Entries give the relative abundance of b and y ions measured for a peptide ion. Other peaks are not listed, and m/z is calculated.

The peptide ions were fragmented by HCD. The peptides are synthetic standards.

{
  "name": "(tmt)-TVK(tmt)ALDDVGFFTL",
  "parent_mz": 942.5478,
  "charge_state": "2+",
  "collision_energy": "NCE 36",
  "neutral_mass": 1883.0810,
  "mass": [601.363, 679.408, 752.942, 543.850, 650.897, 233.150, 826.477, 1201.719, 331.218, 430.286, 1357.809, 787.544, 1086.692, 858.581, 1300.788, 877.000, 971.665, 1504.878, 132.102, 380.218],
  "relInt": [100, 84, 37, 35, 20, 11, 9, 9, 5, 5, 5, 4, 4, 3, 3, 2, 2, 2, 1, 1],
  "annotation": ["b7²⁺", "b9²⁺", "b10²⁺", "b6²⁺", "b8²⁺", "y2", "b11²⁺", "b7", "b1", "b2", "b9", "b3", "b6", "b4", "b8", "b12²⁺", "b5", "b10", "y1", "y3"]
}

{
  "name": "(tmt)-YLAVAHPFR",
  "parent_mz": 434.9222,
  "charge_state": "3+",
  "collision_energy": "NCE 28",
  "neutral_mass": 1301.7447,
  "mass": [419.240, 747.460, 577.355, 676.423, 556.299, 627.336, 278.653, 506.318, 175.119, 442.763, 314.172, 393.234, 210.124, 322.187, 726.405, 363.706, 910.526],
  "relInt": [100, 56, 43, 35, 22, 18, 17, 14, 11, 8, 6, 6, 5, 4, 4, 2, 1],
  "annotation": ["y3", "b5", "b3", "b4", "y4", "y5", "y4²⁺", "b2", "y1", "b6²⁺", "y5²⁺", "b1", "y3²⁺", "y2", "y6", "y6²⁺", "y8"]
}

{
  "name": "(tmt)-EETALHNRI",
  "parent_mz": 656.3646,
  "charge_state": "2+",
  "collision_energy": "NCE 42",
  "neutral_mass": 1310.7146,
  "mass": [660.340, 773.424, 589.303, 488.255, 953.516, 359.213, 512.767, 455.745, 539.305, 288.203, 824.474, 590.817, 910.483, 1024.526, 652.389, 723.426],
  "relInt": [100, 93, 29, 22, 22, 20, 18, 16, 16, 15, 15, 14, 13, 12, 9, 9],
  "annotation": ["b4", "b5", "b3", "b2", "y8", "b1", "b7²⁺", "b6²⁺", "y4", "y2", "y7", "b8²⁺", "b6", "b7", "y5", "y6"]
}

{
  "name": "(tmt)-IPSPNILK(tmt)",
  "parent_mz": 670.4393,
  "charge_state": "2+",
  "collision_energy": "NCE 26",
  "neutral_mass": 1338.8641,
  "mass": [997.624, 343.254, 813.540, 376.276, 499.316, 407.273, 489.360, 527.339, 900.572, 964.603, 851.519, 440.307, 602.444, 738.435],
  "relInt": [100, 78, 10, 8, 8, 7, 6, 4, 3, 3, 2, 1, 1, 1],
  "annotation": ["y7", "b1", "y5", "y1", "y7²⁺", "y5²⁺", "y2", "b3", "y6", "b7", "b6", "b2", "y3", "b5"]
}

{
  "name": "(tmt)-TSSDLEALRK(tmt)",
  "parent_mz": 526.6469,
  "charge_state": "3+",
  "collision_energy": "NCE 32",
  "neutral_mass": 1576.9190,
  "mass": [479.816, 620.309, 358.753, 862.436, 376.276, 733.393, 624.361, 933.473, 601.833, 331.218, 580.845, 505.282, 323.234, 423.274, 537.329],
  "relInt": [100, 60, 39, 19, 14, 12, 8, 8, 5, 3, 3, 2, 1, 1, 1],
  "annotation": ["y6²⁺", "b4", "y4²⁺", "b6", "y1", "b5", "y9²⁺", "b7", "b9²⁺", "b1", "y8²⁺", "b3", "y3²⁺", "y5²⁺", "y7²⁺"]
}

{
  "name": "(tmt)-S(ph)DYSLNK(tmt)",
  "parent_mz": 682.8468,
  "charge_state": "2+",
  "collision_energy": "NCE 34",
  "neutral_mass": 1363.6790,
  "mass": [376.276, 490.319, 853.498, 512.195, 690.435, 603.403, 397.169, 968.525, 675.259, 989.418, 875.375, 762.291],
  "relInt": [100, 94, 90, 75, 72, 53, 47, 31, 16, 6, 5, 3],
  "annotation": ["y1", "y2", "y5", "b2", "y4", "y3", "b1", "y6", "b3", "b6", "b5", "b4"]
}

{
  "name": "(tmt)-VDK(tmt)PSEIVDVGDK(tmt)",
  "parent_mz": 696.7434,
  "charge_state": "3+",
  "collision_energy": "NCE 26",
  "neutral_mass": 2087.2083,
  "mass": [721.419, 663.905, 614.371, 376.276, 557.829, 647.393, 548.324, 444.266, 770.953, 856.977, 822.982, 401.265, 762.419, 861.488, 329.239, 491.303, 799.464, 880.496, 493.308, 974.572, 644.353, 801.523, 449.792, 1103.615],
  "relInt": [100, 59, 57, 51, 47, 45, 41, 36, 36, 34, 30, 27, 24, 13, 8, 8, 7, 7, 6, 6, 4, 2, 1, 1],
  "annotation": ["b9²⁺", "b8²⁺", "b7²⁺", "y1", "b6²⁺", "y4", "y3", "b2", "b10²⁺", "b12²⁺", "y11²⁺", "b3²⁺", "y5", "y6", "b1", "y2", "b11²⁺", "y12²⁺", "b5²⁺", "y7", "y10²⁺", "b3", "b4²⁺", "y8"]
}

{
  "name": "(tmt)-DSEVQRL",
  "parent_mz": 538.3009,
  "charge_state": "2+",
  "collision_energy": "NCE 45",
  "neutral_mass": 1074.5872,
  "mass": [345.197, 561.272, 731.405, 660.340, 432.229, 515.330, 788.399, 132.102, 472.754, 288.203, 416.262],
  "relInt": [100, 75, 44, 28, 15, 13, 10, 9, 7, 6, 3],
  "annotation": ["b1", "b3", "y6", "b4", "b2", "y4", "b5", "y1", "b6²⁺", "y2", "y3"]
}

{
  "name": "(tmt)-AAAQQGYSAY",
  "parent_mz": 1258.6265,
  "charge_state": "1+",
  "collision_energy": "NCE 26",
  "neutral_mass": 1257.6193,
  "mass": [919.484, 1077.553, 1006.516, 699.399, 571.340, 756.420, 443.282, 372.244, 301.207, 688.294, 816.352, 887.389, 958.427],
  "relInt": [100, 90, 81, 70, 53, 43, 27, 19, 12, 6, 5, 4, 4],
  "annotation": ["b7", "b9", "b8", "b5", "b4", "b6", "b3", "b2", "b1", "y6", "y7", "y8", "y9"]
}

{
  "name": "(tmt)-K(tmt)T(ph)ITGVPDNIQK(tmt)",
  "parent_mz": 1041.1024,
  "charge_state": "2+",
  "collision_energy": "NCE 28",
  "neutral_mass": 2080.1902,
  "mass": [943.541, 731.461, 1138.664, 376.276, 1313.763, 1099.631, 587.428, 1200.679, 504.334, 1350.743, 881.526, 982.574, 853.468],
  "relInt": [100, 49, 34, 24, 24, 19, 17, 17, 13, 13, 5, 5, 4],
  "annotation": ["y6", "y4", "b6", "y1", "y10", "y8", "b1", "y9", "y2", "b8", "b3", "b4", "b11²⁺"]
}

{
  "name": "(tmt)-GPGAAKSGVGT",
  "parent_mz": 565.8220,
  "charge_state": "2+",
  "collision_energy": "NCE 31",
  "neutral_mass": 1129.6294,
  "mass": [583.340, 477.782, 711.435, 428.248, 512.303, 506.293, 399.737, 548.304, 287.192, 177.087, 855.489, 420.209, 798.467, 844.452, 954.557, 120.066],
  "relInt": [100, 63, 57, 44, 36, 23, 21, 17, 14, 11, 11, 10, 10, 6, 6, 4],
  "annotation": ["b5", "b9²⁺", "b6", "b8²⁺", "b4", "b10²⁺", "b7²⁺", "y6", "b1", "y2", "b8", "y5", "b7", "y10", "b9", "y1"]
}

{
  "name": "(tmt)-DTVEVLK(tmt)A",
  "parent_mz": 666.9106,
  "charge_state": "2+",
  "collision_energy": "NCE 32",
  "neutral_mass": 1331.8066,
  "mass": [622.387, 345.197, 674.356, 560.397, 659.465, 773.424, 447.313, 446.245, 545.313, 788.508, 988.624, 886.508, 887.576],
  "relInt": [100, 66, 58, 40, 39, 39, 38, 34, 31, 31, 29, 25, 17],
  "annotation": ["b7²⁺", "b1", "b4", "y3", "y4", "b5", "y2", "b2", "b3", "y5", "y7", "b6", "y6"]
}

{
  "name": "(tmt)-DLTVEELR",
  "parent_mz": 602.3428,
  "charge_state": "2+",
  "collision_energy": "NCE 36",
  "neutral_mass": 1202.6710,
  "mass": [288.203, 916.482, 787.440, 175.119, 859.488, 559.329, 658.397, 345.197, 417.246, 458.281, 746.404, 1029.567, 645.357, 546.288],
  "relInt": [100, 77, 53, 47, 37, 34, 33, 31, 20, 13, 12, 10, 6, 5],
  "annotation": ["y2", "b6", "b5", "y1", "y7", "b3", "b4", "b1", "y3", "b2", "y6", "b7", "y5", "y4"]
}

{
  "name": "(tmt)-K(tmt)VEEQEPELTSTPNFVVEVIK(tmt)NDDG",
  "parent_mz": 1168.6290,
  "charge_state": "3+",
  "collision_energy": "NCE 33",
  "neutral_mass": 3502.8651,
  "mass": [714.393, 601.345, 770.935, 1201.683, 821.459, 1217.657, 1118.589, 777.394, 890.478, 989.547, 1674.890, 915.498, 1316.726, 1072.640, 536.824, 864.975, 649.871, 944.582, 815.539, 472.794, 587.428, 837.949, 1540.862, 1094.581, 1427.778, 1021.046, 1463.794, 408.273, 686.497, 1144.115, 1728.942, 888.472],
  "relInt": [100, 70, 61, 50, 44, 43, 41, 36, 36, 21, 21, 20, 17, 16, 15, 15, 14, 11, 10, 9, 9, 9, 8, 7, 7, 5, 5, 4, 4, 4, 4, 3],
  "annotation": ["b8²⁺", "b6²⁺", "b9²⁺", "b6", "b10²⁺", "y9", "y8", "y5", "y6", "y7", "y13", "b12²⁺", "y10", "b5", "b5²⁺", "b11²⁺", "b7²⁺", "b4", "b3", "b4²⁺", "b1", "y13²⁺", "b9", "b15²⁺", "b8", "b14²⁺", "y11", "b3²⁺", "b2", "b16²⁺", "b11", "y14²⁺"]
}